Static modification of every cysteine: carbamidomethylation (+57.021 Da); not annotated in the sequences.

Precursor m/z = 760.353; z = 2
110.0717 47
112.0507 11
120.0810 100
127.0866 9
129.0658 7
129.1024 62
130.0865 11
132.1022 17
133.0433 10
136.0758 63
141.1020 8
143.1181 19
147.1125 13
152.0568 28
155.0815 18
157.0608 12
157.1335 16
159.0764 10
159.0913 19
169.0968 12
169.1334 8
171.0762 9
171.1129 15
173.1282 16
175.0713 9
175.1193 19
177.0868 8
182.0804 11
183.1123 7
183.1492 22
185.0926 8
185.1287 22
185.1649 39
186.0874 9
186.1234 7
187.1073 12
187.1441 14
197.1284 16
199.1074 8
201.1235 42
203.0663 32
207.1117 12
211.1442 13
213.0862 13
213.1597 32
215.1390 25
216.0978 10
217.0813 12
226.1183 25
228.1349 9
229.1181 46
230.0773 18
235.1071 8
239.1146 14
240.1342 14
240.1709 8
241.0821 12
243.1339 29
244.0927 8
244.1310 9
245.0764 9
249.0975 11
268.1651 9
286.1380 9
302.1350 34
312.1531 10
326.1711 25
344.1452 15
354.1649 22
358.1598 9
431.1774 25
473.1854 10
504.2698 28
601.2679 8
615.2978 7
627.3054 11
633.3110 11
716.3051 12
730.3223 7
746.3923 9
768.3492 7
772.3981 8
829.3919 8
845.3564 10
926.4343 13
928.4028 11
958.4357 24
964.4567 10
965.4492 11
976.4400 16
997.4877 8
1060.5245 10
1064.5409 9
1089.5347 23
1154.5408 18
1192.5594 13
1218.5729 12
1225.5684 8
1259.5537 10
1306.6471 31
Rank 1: SDVELDDLEKDEL - high, 99%
Modified residues: none | Calculated mass: 1518.6937 Da | Intensity explained: 18% | Bond coverage: 9 of 12 | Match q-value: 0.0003 | Source protein: Protein disulfide-isomerase A6 (Pdia6, Q922R8) | Organism: Mus musculus | Neutral mass: 1518.691 Da | Cleavage: one end was not made by the enzyme | Order not shown by the fragments: S1-D2, K10-D11
Explained peaks: y1 (132.1022); a2 (175.0713); b2 (203.0663); y2-H2O (243.1339); b3 (302.1350); y3-H2O (358.1598); b4 (431.1774); y4 (504.2698); y5-H2O (615.2978); y5 (633.3110); y6 (746.3923); y8-H2O (958.4357); y8 (976.4400); y9 (1089.5347); y10 (1218.5729); b11 (1259.5537)

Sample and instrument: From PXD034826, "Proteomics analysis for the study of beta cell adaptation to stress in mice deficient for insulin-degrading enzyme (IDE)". Sample: Mus musculus. Conditions of this sample: strain: NOD; material: pancreatic islets. Protease: trypsin. Spectra were acquired on timsTOF. Fragments with a clear isotope pattern were recalculated as singly charged ions.